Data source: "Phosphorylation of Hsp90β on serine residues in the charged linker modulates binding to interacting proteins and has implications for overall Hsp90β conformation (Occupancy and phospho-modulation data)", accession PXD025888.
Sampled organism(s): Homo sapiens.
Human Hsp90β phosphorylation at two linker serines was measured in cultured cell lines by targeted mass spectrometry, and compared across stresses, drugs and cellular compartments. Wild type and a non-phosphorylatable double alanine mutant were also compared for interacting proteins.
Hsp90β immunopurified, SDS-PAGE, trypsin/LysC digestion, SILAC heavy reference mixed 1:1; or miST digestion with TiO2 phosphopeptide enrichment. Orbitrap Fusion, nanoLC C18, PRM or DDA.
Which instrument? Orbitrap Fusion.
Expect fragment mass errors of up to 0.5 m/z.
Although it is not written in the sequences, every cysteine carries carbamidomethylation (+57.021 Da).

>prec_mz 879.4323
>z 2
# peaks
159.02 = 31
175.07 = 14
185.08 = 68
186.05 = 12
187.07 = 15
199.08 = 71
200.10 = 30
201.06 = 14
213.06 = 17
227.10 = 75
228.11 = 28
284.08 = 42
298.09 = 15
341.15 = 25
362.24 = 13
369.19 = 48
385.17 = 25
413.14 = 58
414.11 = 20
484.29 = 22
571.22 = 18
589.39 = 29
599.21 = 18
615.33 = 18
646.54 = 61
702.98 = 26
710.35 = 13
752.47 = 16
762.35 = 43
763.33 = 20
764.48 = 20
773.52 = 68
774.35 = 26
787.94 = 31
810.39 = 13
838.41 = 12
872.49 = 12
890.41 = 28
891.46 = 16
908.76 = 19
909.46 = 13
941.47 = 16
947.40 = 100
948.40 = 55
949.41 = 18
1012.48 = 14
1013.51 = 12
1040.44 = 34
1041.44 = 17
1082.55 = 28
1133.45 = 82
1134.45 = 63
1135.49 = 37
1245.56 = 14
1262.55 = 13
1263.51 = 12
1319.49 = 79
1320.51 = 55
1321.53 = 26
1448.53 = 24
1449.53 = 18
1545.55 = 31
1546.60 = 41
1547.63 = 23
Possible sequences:
1. IVPEGEWGQFMDALR[Label:13C(6)15N(4)] (prob. 0.99)
Modified residues: a heavy SILAC label on R15; Formula: C73[13C]6H118N16[15N]4O23S; Error: +1.0 ppm; Backbone bonds with an ion: 12 of 14; Precursor neutral mass: 1756.850 Da; Residues whose order the peaks leave open: I1-V2, L14-R15
Assigned peaks:
immonium W: 159.02
y1 or a2: 185.08
b2: 213.06
y2: 298.09
y3: 369.19
y4: 484.29
y5: 615.33
y6: 762.35
y6 iso1: 763.33
y13-H2O²⁺: 764.48
y13²⁺: 773.52
y7: 890.41
y7 iso1: 891.46
y8: 947.40
y8 iso1: 948.40
y9: 1133.45
y9 iso1: 1134.45
y10-NH3: 1245.56
y10: 1262.55
y10 iso1: 1263.51
y11: 1319.49
y11 iso1: 1320.51
y12: 1448.53
y12 iso1: 1449.53
y13: 1545.55